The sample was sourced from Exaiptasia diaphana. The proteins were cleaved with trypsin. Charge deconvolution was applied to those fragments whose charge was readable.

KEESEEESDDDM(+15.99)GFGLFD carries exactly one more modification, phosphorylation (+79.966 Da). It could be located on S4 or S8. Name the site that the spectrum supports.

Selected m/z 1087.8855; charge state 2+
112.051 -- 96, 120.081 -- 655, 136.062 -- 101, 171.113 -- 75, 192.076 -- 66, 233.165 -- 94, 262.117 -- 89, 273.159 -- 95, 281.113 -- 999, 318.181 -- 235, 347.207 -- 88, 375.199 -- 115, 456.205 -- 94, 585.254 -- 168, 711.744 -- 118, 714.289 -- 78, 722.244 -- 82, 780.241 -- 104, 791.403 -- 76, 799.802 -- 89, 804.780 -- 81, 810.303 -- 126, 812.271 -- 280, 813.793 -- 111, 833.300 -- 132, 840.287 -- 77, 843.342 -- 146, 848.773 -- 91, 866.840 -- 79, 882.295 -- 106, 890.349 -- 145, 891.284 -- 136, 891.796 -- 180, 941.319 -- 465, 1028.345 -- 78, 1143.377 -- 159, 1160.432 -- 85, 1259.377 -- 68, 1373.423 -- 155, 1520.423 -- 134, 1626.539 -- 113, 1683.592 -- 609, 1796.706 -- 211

The modified residue is S4: KEES(+79.97)EEESDDDM(+15.99)GFGLFD. b(6) at 812.271 and b(7) at 941.319 can be matched with the modification on S4, but not with it on S8.

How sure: 0.99
Ion assignments:
ion	m/z
y(2)	281.113
immonium F	120.081
b(15)-H3PO4	1683.592
b(7)	941.319
b(6)	812.271
internal FGL	318.181
b(16)-H3PO4	1796.706
b(5)-H3PO4	585.254
b(9)	1143.377
b(11)	1373.423
b(7)-H3PO4	843.342
b(15)²⁺	891.284
b(12)-H3PO4²⁺	711.744
internal GFGL	375.199
b(14)-H3PO4²⁺	813.793
b(15)-H2O²⁺	882.295
b(13)-H2O²⁺	780.241
b(4)-H3PO4	456.205
internal GFG	262.117
b(10)-H3PO4	1160.432
b(6)-H3PO4	714.289
b(8)	1028.345
internal GL	171.113